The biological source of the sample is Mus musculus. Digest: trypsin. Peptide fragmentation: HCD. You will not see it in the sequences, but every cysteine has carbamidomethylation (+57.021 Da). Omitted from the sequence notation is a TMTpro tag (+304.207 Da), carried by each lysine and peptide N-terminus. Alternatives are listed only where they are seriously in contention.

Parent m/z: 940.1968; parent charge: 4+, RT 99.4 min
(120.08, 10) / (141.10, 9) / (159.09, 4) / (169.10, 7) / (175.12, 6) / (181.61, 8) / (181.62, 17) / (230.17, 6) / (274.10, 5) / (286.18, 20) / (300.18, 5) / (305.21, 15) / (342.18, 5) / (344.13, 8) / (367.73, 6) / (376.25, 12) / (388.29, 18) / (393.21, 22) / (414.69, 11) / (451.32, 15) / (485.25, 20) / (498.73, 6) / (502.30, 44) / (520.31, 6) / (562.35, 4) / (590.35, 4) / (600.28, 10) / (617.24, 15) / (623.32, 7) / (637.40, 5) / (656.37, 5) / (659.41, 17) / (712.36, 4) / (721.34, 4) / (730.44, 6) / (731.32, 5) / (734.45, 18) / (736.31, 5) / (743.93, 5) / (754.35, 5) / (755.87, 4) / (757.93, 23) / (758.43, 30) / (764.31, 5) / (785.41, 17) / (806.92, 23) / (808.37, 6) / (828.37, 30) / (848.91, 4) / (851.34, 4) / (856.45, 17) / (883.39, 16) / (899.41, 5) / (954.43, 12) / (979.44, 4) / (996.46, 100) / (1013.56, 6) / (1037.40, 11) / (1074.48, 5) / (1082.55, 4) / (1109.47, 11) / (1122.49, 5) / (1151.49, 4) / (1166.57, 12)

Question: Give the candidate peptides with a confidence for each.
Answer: AGS(ph)PGEAPEKPPFCDFSEGLPAPMDFYR [99%]

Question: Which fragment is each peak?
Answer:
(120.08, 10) [imm. F] / (141.10, 9) [int AP-CO] / (159.09, 4) [?] / (169.10, 7) [int AP] / (175.12, 6) [y1+] / (181.61, 8) [?] / (181.62, 17) [?] / (230.17, 6) [?] / (274.10, 5) [int SEG] / (286.18, 20) [?] / (300.18, 5) [?] / (305.21, 15) [intact tag] / (342.18, 5) [int PPF] / (344.13, 8) [int PMD] / (367.73, 6) [?] / (376.25, 12) [b1+] / (388.29, 18) [?] / (393.21, 22) [?] / (414.69, 11) [y6++] / (451.32, 15) [?] / (485.25, 20) [y3+] / (498.73, 6) [y8++] / (502.30, 44) [b3-H3PO4+] / (520.31, 6) [?] / (562.35, 4) [int EK] / (590.35, 4) [?] / (600.28, 10) [b3+] / (617.24, 15) [int PPFCD] / (623.32, 7) [?] / (637.40, 5) [?] / (656.37, 5) [b5-H3PO4+] / (659.41, 17) [int PEK] / (712.36, 4) [?] / (721.34, 4) [?] / (730.44, 6) [int APEK] / (731.32, 5) [y5+] / (734.45, 18) [?] / (736.31, 5) [?] / (743.93, 5) [?] / (754.35, 5) [b5+] / (755.87, 4) [?] / (757.93, 23) [b10-H3PO4++] / (758.43, 30) [b10-H3PO4++ isotope] / (764.31, 5) [int PPFCDF] / (785.41, 17) [b6-H3PO4+] / (806.92, 23) [b10++] / (808.37, 6) [?] / (828.37, 30) [y6+] / (848.91, 4) [?] / (851.34, 4) [?] / (856.45, 17) [b7-H3PO4+] / (883.39, 16) [b6+] / (899.41, 5) [y7+] / (954.43, 12) [b7+] / (979.44, 4) [y8-NH3+] / (996.46, 100) [y8+] / (1013.56, 6) [?] / (1037.40, 11) [?] / (1074.48, 5) [?] / (1082.55, 4) [b9-H3PO4+] / (1109.47, 11) [?] / (1122.49, 5) [?] / (1151.49, 4) [?] / (1166.57, 12) [y10+]